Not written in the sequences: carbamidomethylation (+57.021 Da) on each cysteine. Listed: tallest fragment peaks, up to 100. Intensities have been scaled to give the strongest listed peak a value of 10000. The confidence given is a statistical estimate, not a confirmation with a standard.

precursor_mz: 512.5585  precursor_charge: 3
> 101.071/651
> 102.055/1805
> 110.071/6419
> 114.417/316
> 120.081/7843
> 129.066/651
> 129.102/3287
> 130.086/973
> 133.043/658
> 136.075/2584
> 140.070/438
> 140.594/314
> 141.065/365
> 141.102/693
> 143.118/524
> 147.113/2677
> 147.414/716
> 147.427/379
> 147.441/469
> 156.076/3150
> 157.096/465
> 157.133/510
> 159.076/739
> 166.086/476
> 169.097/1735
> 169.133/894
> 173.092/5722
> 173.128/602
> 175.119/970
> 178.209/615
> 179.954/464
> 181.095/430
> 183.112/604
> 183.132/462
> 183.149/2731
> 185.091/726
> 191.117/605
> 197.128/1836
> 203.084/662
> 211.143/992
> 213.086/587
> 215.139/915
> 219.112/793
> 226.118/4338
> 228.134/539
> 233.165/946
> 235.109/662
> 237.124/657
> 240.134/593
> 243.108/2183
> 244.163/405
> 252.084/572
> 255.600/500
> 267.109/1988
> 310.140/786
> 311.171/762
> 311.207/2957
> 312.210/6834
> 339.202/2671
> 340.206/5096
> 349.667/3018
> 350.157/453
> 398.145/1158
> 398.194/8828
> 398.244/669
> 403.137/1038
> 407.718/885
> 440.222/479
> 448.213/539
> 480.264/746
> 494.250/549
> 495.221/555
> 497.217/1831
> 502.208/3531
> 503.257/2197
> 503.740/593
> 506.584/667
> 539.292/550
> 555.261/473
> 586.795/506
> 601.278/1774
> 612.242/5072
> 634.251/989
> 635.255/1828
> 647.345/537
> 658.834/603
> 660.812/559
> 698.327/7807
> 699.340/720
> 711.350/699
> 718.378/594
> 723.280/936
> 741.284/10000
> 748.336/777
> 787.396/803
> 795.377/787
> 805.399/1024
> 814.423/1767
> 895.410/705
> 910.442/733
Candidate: HEMVDEPPVVCSH
ID confidence: 99%
Mods: only the fixed ones
Molecular formula: C64H98N18O22S2
Share of listed intensity explained: 39%
Bond coverage: 11 of 12
Neutral mass: 1534.654 Da
Ions assigned: imm(E) (102.055); imm(H) (110.071); imm(C(cam)) (133.043); y1 (156.076); y2 (243.108); b2 (267.109); y6^2 (349.667); b3 (398.145); y7^2 (398.194); y3 (403.137); b4 (497.217); y4 (502.208); y5 (601.278); b5 (612.242); y6 (698.327); y6 isotope (699.340); b6-18 (723.280); b6 (741.284); y7 (795.377)

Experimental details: Fragment spectra were generated by HCD and measured on Orbitrap Fusion ETD. Origin: chemical peptide synthesis.